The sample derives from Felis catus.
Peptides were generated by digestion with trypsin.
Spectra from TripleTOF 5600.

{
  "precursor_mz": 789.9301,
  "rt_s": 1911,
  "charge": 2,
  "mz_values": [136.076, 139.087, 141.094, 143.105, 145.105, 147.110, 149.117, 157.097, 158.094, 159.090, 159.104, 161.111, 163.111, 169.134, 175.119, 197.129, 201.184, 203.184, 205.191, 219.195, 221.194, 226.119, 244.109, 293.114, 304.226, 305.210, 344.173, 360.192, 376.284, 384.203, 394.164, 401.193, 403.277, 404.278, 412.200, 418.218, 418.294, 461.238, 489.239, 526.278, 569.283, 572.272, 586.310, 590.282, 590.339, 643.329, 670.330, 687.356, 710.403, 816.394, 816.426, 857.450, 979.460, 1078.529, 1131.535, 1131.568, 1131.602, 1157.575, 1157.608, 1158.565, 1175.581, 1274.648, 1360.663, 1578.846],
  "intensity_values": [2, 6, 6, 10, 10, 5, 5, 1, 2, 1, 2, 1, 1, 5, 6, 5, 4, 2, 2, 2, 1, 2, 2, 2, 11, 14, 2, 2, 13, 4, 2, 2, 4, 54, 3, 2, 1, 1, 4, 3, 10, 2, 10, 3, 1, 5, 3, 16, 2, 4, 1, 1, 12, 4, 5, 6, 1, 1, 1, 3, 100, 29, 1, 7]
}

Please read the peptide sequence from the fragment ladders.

For the precursor at m/z 789.9301 in charge state 2+, the neutral mass is 1577.846 Da.

The y ladder begins at 19.018 (water plus a proton) and is read from the C-terminus:
y1 175.119: +156.101 = R
y3 418.218: +243.099 = a gap, perhaps D + Q, or E + N, or G + W
y5 586.310: +168.092 = a gap, perhaps A + P
y6 687.356: +101.046 = T
y7 816.394: +129.038 = E
y8 979.460: +163.066 = Y
y9 1078.529: +99.069 = V
y10 1175.581: +97.052 = P
Final y -> MH+: 403.27 = V with the terminal +304.21

What the steps support is [iTRAQ8plex]-VPVYET[168.092 Da][243.099 Da]R; they leave the rest open.

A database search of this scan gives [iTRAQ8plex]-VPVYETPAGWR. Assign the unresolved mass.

PA weighs 168.090, for the gap of 168.092.
GW weighs 243.101, for the gap of 243.099.
Total: 1577.851 Da calculated, 1577.846 Da from the precursor.

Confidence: 0.99
Identified fragments: 136.076 -> immonium Y, 158.094 -> y1-NH3+, 159.090 -> immonium W, 169.134 -> internal-PV-CO, 175.119 -> y1+, 197.129 -> internal-PV, 226.119 -> internal-PAG, 244.109 -> internal-GW, 293.114 -> internal-YE, 305.210 -> intact tag, 344.173 -> y2-NH3+, 360.192 -> internal-PVY, 376.284 -> a1+, 401.193 -> y3-NH3+, 404.278 -> b1+, 412.200 -> internal-PAGW, 418.218 -> y3+, 569.283 -> y5-NH3+, 586.310 -> y5+, 590.282 -> internal-PVYET, 670.330 -> y6-NH3+, 687.356 -> y6+, 816.394 -> y7+, 979.460 -> y8+, 1078.529 -> y9+, 1157.575 -> y10-H2O+, 1158.565 -> y10-NH3+, 1175.581 -> y10+, 1578.846 -> prec+